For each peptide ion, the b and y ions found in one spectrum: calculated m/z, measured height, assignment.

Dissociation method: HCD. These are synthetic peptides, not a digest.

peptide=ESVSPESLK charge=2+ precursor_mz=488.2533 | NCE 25
- 147.113; 33 (y1)
- 217.082; 74 (b2)
- 260.197; 17 (y2)
- 287.166; 142 (y5^2+)
- 316.150; 16 (b3)
- 330.682; 187 (y6^2+)
- 347.229; 63 (y3)
- 380.216; 47 (y7^2+)
- 403.182; 14 (b4)
- 423.732; 14 (y8^2+)
- 476.271; 34 (y4)
- 573.324; 999 (y5)
- 660.356; 679 (y6)
- 759.425; 185 (y7)
- 846.457; 37 (y8)

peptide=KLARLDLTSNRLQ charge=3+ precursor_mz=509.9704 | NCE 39
- 147.076; 79 (y1)
- 235.166; 4 (b4^2+)
- 242.186; 11 (b2)
- 260.160; 41 (y2)
- 349.221; 76 (b6^2+)
- 405.763; 9 (b7^2+)
- 416.262; 27 (y3)
- 469.325; 13 (b4)
- 530.305; 104 (y4)
- 556.825; 37 (b10^2+)
- 582.409; 6 (b5)
- 608.344; 25 (y10^2+)
- 617.337; 310 (y5)
- 643.862; 492 (y11^2+)
- 697.436; 91 (b6)
- 700.404; 999 (y12^2+)
- 718.384; 224 (y6)
- 810.520; 23 (b7)
- 831.468; 171 (y7)
- 946.495; 58 (y8)
- 1059.579; 46 (y9)

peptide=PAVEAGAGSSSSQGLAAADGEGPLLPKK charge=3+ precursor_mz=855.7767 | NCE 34
- 147.113; 82 (y1)
- 169.097; 640 (b2)
- 268.166; 333 (b3)
- 275.208; 87 (y2)
- 372.261; 999 (y3)
- 397.208; 230 (b4)
- 468.245; 182 (b5)
- 485.345; 142 (y4)
- 525.267; 90 (b6)
- 596.304; 169 (b7)
- 633.856; 50 (y13^2+)
- 653.325; 92 (b8)
- 695.481; 147 (y6)
- 740.357; 96 (b9)
- 752.503; 290 (y7)
- 881.545; 42 (y8)
- 914.421; 56 (b11)
- 938.567; 277 (y9)
- 1049.542; 91 (y23^2+)
- 1053.594; 250 (y10)
- 1124.631; 270 (y11)
- 1186.533; 210 (b14)
- 1195.668; 348 (y12)
- 1266.705; 355 (y13)
- 1379.789; 53 (y14)
- 1436.811; 174 (y15)